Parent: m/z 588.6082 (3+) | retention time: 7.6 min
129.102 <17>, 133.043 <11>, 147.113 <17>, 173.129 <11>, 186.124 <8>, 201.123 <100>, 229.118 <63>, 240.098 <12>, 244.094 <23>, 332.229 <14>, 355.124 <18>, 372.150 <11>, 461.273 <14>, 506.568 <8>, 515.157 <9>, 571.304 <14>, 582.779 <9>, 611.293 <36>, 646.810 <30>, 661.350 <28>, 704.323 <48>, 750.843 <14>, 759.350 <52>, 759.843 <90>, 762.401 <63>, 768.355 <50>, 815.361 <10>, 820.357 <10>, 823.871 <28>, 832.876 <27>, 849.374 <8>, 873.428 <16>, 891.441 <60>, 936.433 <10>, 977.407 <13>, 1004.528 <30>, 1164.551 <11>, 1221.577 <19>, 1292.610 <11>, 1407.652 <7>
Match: VEQDAGC[+57.0215]LETAEEGKK 0.99
Mods: carbamidomethylation on C7 | Elemental formula: C71H118N20O30S | Theoretical neutral mass: 1762.8043 Da | Precursor mass error: -0.9 ppm | Matched intensity: 87% | Cleavages seen: 13 of 15 | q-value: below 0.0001 | Precursor neutral mass: 1762.803 Da | Residues whose order the peaks leave open: A11-E12, G14-K15
Annotated peaks: 147.113 [y1], 332.229 [y3], 461.273 [y4], 661.350 [y6], 762.401 [y7], 891.441 [y8], 1004.528 [y9], 1164.551 [y10], 582.779 [y10^2], 1221.577 [y11], 611.293 [y11^2], 1292.610 [y12], 646.810 [y12^2], 1407.652 [y13], 704.323 [y13^2], 768.355 [y14^2], 832.876 [y15^2], 229.118 [b2], 129.102 [y1-18], 873.428 [y8-18], 759.350 [y14-18^2], 759.843 [y14-17^2], 823.871 [y15-18^2], 201.123 [a2], 186.124 [internal GK], 244.094 [internal QD], 372.150 [internal QDAG], 133.043 [immonium C(cam)]

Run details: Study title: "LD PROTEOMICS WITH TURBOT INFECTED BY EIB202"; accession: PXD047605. Species sampled: Scophthalmus maximus. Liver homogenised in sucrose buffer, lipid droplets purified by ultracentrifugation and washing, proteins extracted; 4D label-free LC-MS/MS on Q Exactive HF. Recorded for this sample: material: liver lipid droplets; time: 48 hours post-injection; treatment: PBS injection (control). The sample was digested using trypsin. Instrument used: Q Exactive HF. Fragmentation used: HCD.